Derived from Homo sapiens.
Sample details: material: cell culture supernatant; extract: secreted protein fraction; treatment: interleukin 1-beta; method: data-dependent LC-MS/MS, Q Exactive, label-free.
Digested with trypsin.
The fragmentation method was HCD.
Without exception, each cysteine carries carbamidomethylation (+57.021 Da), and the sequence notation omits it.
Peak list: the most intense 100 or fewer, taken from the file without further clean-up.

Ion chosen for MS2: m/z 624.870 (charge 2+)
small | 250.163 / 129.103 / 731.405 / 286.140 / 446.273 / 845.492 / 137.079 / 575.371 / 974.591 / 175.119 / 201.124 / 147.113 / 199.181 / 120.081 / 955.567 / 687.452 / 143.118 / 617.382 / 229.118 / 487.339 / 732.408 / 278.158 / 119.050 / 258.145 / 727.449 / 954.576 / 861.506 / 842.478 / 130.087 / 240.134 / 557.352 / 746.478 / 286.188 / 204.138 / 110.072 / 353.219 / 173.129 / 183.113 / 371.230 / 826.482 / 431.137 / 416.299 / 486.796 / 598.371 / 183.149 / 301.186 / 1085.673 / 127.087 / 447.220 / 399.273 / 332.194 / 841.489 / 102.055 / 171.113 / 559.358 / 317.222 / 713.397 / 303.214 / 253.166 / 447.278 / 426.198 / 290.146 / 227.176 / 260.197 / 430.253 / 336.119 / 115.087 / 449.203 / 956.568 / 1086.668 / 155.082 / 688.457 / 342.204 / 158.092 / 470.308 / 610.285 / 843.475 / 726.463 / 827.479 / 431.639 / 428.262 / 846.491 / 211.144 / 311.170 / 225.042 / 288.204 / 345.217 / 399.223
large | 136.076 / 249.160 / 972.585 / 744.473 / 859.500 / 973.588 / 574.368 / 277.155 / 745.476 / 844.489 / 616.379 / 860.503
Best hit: YILDGISALRK
Estimated probability: 99%
Mods: none
Formula: C57H97N15O16
Monoisotopic mass: 1247.7238 Da
Bond coverage: 10 of 10
From protein: Interleukin-6 (IL6, P05231)
Protein positions: 59-69
Taxon: Homo sapiens
Measured neutral mass: 1247.725 Da
Annotation:
136.076 → immonium Y
249.160 → a2
972.585 → y9
744.473 → y7
859.500 → y8
973.588 → y9 13C
574.368 → y5
277.155 → b2
745.476 → y7 13C
860.503 → y8 13C
250.163 → a2 13C
129.103 → y1-H2O
286.140 → LDG internal
137.079 → immonium Y 13C
575.371 → y5 13C
974.591 → y9 13C2
201.124 → IS internal
147.113 → y1
199.181 → IL-CO internal
955.567 → y9-NH3
687.452 → y6
143.118 → GI-CO internal
229.118 → LD internal
487.339 → y4
278.158 → b2 13C
258.145 → GIS internal
727.449 → y7-NH3
954.576 → y9-H2O
861.506 → y8 13C2
842.478 → y8-NH3
130.087 → y1-NH3
240.134 → GIS-H2O internal
746.478 → y7 13C2
286.188 → y2-NH3
173.129 → IS-CO internal
183.113 → IS-H2O internal
416.299 → y3
486.796 → y9++
1085.673 → y10
399.273 → y3-NH3
841.489 → y8-H2O
171.113 → GI internal
303.214 → y2
227.176 → IL internal
430.253 → y8++
956.568 → y9-NH3 13C
1086.668 → y10 13C
688.457 → y6 13C
342.204 → ILD internal
470.308 → y4-NH3
843.475 → y8-NH3 13C
726.463 → y7-H2O
428.262 → SALR internal
399.223 → ILDG internal